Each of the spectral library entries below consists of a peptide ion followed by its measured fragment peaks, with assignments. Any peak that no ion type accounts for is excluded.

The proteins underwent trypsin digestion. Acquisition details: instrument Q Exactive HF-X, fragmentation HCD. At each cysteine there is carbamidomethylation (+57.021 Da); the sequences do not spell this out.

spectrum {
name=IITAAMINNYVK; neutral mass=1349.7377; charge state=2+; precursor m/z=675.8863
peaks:
1. {129.104, 4} = y1-H2O
2. {130.088, 4} = y1-NH3
3. {136.078, 3} = immonium Y
4. {145.099, 11} = int(TA-CO)
5. {147.115, 9} = y1
6. {173.094, 13} = int(TA)
7. {197.131, 2} = int(IT-H2O)
8. {199.183, 100} = a2
9. {215.142, 6} = int(IT)
10. {226.122, 2} = int(TAA-H2O)
11. {227.178, 40} = b2
12. {229.097, 3} = int(NN)
13. {244.132, 12} = int(TAA)
14. {246.184, 4} = y2
15. {268.169, 4} = int(ITA-H2O)
16. {286.180, 2} = int(ITA)
17. {310.217, 10} = b3-H2O
18. {328.227, 11} = b3
19. {357.217, 10} = int(ITAA)
20. {375.177, 4} = int(TAAM)
21. {381.254, 8} = b4-H2O
22. {392.162, 5} = int(NNY)
23. {399.265, 3} = b4
24. {409.249, 4} = y3
25. {452.292, 2} = b5-H2O
26. {491.230, 2} = int(NNYV)
27. {505.249, 2} = int(INNY)
28. {506.262, 2} = y4-NH3
29. {523.294, 7} = y4
30. {601.342, 2} = b6
31. {610.336, 2} = y11-H2O++
32. {620.313, 3} = y5-NH3
33. {637.339, 18} = y5
34. {666.880, 2} = parent-H2O++
35. {750.425, 19} = y6
36. {881.466, 25} = y7
37. {935.482, 2} = y8-NH3
38. {952.504, 30} = y8
39. {1023.542, 17} = y9
40. {1107.566, 3} = y10-NH3
41. {1124.591, 58} = y10
42. {1237.678, 2} = y11
}
Confidence: firm